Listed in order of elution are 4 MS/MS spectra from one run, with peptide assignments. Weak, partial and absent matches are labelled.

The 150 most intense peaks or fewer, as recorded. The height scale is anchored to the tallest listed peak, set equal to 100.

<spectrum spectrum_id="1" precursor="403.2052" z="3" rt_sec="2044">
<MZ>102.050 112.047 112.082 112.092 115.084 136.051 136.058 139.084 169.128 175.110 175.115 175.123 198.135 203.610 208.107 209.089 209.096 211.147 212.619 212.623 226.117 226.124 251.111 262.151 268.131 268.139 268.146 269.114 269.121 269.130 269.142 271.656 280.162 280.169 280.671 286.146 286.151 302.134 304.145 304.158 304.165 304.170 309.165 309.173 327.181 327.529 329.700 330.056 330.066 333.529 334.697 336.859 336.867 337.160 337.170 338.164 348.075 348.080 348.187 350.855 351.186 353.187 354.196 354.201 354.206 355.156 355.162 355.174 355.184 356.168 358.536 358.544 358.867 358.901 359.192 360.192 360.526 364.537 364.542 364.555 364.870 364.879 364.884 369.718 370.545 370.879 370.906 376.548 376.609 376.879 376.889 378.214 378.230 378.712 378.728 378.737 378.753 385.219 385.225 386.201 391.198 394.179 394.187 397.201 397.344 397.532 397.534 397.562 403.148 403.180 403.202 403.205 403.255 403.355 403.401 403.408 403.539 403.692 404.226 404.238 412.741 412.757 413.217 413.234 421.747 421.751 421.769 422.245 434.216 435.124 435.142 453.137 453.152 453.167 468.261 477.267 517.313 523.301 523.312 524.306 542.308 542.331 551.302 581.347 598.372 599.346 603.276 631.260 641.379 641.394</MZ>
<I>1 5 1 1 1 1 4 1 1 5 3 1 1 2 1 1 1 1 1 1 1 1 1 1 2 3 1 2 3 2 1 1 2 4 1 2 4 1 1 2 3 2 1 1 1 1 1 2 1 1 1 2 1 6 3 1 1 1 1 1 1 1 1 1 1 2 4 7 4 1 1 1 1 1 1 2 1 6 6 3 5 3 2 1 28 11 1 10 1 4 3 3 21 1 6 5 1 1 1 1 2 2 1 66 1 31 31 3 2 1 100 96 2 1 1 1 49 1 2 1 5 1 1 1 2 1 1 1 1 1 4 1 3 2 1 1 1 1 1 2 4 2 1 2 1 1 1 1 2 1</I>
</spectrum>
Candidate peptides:
1) ERS(ph)PVRVER | 85%
2) other | 15%
Modifications: phosphorylation on S3 | Formula: C46H83N18O18P | Calculated monoisotopic mass: 1206.5870 Da | Precursor mass error: +5.6 ppm
Fragment annotation: 304.158 y(2) +ER, 280.169 y(4) 2+ +RV, 329.700 y(5) 2+ +V, 378.230 y(6) 2+ +P, 286.151 b(2) +ER, 453.152 b(3) +S(ph), 385.219 y(3)-H2O, 386.201 y(3)-NH3, 542.308 y(4)-NH3, 271.656 y(4)-NH3 2+, 641.379 y(5)-NH3, 369.718 y(6)-NH3 2+, 412.741 y(7)-H3PO4 2+, 268.139 b(2)-H2O, 269.121 b(2)-NH3, 355.174 b(3)-H3PO4, 435.142 b(3)-H2O, 631.260 b(5)-H2O, 354.201 b(6)-H3PO4 2+, 394.187 b(6)-H2O 2+, 468.261 b(8)-H3PO4 2+, 370.545 precursor-H3PO4 3+, 397.201 precursor-H2O 3+, 403.202 precursor 3+, 280.671 y(4) 2+ iso1, 370.879 precursor-H3PO4 3+ iso1, 378.728 y(6) 2+ iso1, 397.532 precursor-H2O 3+ iso1, 397.534 precursor-H2O 3+ iso1

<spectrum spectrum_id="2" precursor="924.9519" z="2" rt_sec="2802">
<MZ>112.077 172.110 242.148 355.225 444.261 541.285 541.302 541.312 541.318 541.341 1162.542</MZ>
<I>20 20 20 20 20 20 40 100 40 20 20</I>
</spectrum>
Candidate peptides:
1) VAAIGTSS(ph)PDGGGGTPPATR | 30%
2) VAAIGTSSPDGGGGT(ph)PPATR | 15%
3) VAAIGTS(ph)SPDGGGGTPPATR | 10%
4) other | 45%
Positional isomers that this scan does not fully resolve.
Fragment annotation, taking the likeliest candidate: 444.261 y(4), 541.312 y(5) +P, 242.148 b(3) +VAA

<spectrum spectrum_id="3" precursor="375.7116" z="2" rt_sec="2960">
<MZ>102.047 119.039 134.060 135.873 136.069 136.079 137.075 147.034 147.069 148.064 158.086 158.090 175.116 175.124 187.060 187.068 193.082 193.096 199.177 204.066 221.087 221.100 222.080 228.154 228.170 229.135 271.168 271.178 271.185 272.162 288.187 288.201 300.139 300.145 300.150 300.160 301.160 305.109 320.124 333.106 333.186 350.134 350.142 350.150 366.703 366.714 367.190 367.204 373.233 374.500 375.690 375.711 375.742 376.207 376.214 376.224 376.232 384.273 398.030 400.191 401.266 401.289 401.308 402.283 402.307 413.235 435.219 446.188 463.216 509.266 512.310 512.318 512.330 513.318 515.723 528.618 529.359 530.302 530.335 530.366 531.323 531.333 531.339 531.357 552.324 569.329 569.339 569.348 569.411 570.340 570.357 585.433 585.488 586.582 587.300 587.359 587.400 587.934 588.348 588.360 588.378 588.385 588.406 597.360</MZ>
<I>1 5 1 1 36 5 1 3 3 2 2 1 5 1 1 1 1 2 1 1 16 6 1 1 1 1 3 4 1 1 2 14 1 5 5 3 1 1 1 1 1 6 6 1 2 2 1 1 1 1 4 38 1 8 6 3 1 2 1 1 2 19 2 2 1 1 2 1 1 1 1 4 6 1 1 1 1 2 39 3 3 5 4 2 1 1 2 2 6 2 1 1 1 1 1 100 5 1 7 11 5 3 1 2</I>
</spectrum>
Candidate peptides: no peptide assigned

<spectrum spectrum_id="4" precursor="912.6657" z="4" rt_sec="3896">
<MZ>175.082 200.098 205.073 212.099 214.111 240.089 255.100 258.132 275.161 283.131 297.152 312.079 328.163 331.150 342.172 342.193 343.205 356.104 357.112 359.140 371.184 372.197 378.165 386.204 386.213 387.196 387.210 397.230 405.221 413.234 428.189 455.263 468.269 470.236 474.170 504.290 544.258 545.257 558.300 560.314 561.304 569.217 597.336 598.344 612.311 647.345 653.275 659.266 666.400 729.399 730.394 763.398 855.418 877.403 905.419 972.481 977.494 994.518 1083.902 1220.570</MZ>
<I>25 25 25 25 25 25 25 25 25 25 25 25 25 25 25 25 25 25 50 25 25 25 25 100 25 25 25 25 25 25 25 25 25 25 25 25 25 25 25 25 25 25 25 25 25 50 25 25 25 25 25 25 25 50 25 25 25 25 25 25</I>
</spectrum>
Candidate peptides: no peptide assigned

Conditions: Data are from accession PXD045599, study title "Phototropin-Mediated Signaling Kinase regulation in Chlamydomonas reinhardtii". The sample was obtained from Chlamydomonas reinhardtii. Phosphoproteomics of Chlamydomonas reinhardtii wild type and phototropin mutant cells to find kinases in the phototropin signaling pathway. Cells were dark acclimated and then exposed to blue light. The protein sample was treated with trypsin for digestion. Run on TripleTOF 5600.